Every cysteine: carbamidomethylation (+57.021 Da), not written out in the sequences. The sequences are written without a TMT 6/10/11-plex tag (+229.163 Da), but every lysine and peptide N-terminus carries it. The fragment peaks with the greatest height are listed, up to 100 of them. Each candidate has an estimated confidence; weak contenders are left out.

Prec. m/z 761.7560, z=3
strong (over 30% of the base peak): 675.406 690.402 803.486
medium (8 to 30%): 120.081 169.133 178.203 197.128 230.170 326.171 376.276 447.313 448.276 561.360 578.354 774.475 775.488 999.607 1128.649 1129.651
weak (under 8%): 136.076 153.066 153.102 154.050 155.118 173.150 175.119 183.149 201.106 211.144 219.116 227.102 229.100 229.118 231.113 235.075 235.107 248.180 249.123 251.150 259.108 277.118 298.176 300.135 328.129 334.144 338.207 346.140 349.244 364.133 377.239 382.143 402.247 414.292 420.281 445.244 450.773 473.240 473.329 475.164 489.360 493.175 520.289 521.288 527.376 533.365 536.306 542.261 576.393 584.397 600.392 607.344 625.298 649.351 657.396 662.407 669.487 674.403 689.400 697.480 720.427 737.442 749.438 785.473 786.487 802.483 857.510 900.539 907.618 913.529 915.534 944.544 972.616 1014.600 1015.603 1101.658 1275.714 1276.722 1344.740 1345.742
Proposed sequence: FALEIPVEFSM(+15.99)VPMAK - 99%
Mods: oxidation on M11; Chemical formula: C101[13C]8H173N19[15N]2O27S2; Theoretical neutral mass: 2282.2460 Da; Mass error: +0.1 ppm; Cleavages seen: 14 of 15; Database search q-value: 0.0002; Organism: Mus musculus; Residues whose order the peaks leave open: S10-M11
Peak identities: 120.081 Imm-F | 169.133 int(PV-CO) | 183.149 int(IP-CO) | 197.128 int(PV) | 201.106 int(PM-CO) | 211.144 int(IP) | 229.100 int(PM) | 229.118 int(VE) | 230.170 tag ion | 235.075 int(SM(+15.99)) | 235.107 int(FS) | 249.123 int(EF-CO) | 259.108 int(EF-H2O) | 277.118 int(EF) | 300.135 int(PMA) | 326.171 int(PVE) | 334.144 int(SM(+15.99)V) | 338.207 y4 2+ | 349.244 a1 | 364.133 int(FSM(+15.99)-H2O) | 376.276 y1 | 377.239 b1 | 382.143 int(FSM(+15.99)) | 420.281 a2 | 447.313 y2 | 448.276 b2 | 473.240 int(PVEF) | 533.365 a3 | 561.360 b3 | 578.354 y3 | 657.396 y4-H2O | 662.407 a4 | 675.406 y4 | 690.402 b4 | 774.475 y5 | 775.488 a5 | 785.473 b5-H2O | 803.486 b5 | 857.510 y6-CH4SO | 900.539 b6 | 944.544 y7-CH4SO | 999.607 b7 | 1128.649 b8 | 1129.651 b8 iso1 | 1275.714 b9 | 1276.722 b9 iso1 | 1344.740 b10-H2O

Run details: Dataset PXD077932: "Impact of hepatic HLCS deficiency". Organism(s): Mus musculus. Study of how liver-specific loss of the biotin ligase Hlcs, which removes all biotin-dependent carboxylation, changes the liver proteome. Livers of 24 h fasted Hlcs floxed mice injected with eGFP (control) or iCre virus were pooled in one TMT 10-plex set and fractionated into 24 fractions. Experimental condition: run type: fraction series; material: liver; genotype: Hlcs floxed; time: 24 h fasted; tmt mix: eGFP-injected control and iCre-injected Hlcs liver knockout; fraction: 11. Enzyme used for proteolysis: trypsin. Mass spectrometer Orbitrap Fusion Lumos, fragmentation HCD.